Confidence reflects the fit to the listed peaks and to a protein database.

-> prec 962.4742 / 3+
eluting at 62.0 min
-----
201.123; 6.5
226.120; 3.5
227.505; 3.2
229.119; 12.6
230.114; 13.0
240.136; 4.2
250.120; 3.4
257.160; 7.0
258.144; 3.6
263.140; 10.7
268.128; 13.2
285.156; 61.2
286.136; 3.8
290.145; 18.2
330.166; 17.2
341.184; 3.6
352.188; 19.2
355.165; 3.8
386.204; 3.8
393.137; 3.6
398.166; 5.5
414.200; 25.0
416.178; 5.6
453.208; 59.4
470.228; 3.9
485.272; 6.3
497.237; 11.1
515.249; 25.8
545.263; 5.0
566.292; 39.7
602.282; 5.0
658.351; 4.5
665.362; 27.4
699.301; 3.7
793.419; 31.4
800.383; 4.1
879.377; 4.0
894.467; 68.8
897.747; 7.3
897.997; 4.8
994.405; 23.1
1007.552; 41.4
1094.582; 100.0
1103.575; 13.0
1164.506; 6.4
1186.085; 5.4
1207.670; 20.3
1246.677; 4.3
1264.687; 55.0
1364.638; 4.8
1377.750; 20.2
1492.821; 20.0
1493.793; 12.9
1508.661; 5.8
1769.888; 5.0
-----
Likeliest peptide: NAVETPSTSTQNYDLGLSLTQVIYDR (confidence 0.99)
Modified residues: none
Monoisotopic mass: 2884.4090 Da
Mass error: -2.9 ppm
Matched intensity: 78%
Source protein: Outer membrane efflux protein (MXAN_4176, Q1D4S2)
Location: 93-118
Species: Myxococcus xanthus
Explained peaks: 201.123 [int(LS)] | 229.119 [int(VE)] | 230.114 [int(TQ)] | 240.136 [int(GLS-H2O)] | 257.160 [a3] | 258.144 [int(GLS)] | 268.128 [b3-NH3] | 285.156 [b3] | 290.145 [y2] | 330.166 [int(VET)] | 386.204 [a4] | 393.137 [int(NYD)] | 414.200 [b4] | 453.208 [y3] | 497.237 [b5-H2O] | 515.249 [b5] | 566.292 [y4] | 602.282 [int(PSTSTQ)] | 665.362 [y5] | 793.419 [y6] | 800.383 [b8] | 894.467 [y7] | 1007.552 [y8] | 1094.582 [y9] | 1186.085 [y21++] | 1207.670 [y10] | 1246.677 [y11-H2O] | 1264.687 [y11] | 1508.661 [b14] | 1769.888 [y15]

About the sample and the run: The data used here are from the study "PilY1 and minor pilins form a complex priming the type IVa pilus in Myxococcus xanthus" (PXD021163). The sample material stems from Myxococcus xanthus DK 1622. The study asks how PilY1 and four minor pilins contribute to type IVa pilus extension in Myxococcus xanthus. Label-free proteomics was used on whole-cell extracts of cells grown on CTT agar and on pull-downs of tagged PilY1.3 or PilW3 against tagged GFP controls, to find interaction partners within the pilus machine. Recorded for this sample: strain: DK1622 derivative. Peptides were generated by digestion with trypsin. The peptides were measured on Q Exactive.